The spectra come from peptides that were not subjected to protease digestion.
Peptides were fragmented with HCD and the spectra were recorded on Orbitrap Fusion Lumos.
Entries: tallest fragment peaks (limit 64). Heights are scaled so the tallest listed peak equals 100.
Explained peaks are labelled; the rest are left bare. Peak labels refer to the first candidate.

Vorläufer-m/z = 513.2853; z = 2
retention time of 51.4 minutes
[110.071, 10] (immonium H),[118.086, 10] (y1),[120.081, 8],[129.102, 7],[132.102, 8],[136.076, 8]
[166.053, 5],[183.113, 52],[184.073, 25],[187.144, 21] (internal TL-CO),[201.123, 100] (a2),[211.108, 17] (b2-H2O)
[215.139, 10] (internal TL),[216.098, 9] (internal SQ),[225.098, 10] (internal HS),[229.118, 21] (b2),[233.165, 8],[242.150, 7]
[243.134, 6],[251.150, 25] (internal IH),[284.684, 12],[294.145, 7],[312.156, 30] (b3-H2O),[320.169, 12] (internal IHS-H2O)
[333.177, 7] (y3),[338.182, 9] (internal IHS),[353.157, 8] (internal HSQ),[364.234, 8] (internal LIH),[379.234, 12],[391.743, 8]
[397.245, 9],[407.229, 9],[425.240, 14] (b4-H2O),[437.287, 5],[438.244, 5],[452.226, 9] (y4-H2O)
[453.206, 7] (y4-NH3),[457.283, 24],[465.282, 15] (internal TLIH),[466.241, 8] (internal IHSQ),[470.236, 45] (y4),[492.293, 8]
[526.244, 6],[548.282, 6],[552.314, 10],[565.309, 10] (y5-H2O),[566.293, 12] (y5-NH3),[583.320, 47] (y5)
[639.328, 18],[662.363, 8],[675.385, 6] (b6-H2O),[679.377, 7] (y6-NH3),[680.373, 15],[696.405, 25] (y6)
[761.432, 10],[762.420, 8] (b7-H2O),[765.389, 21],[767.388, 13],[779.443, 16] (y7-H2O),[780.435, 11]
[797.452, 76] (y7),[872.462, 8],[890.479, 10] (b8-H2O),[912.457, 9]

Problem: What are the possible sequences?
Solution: EVTLIHSQV, 0.99

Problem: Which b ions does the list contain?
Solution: b2.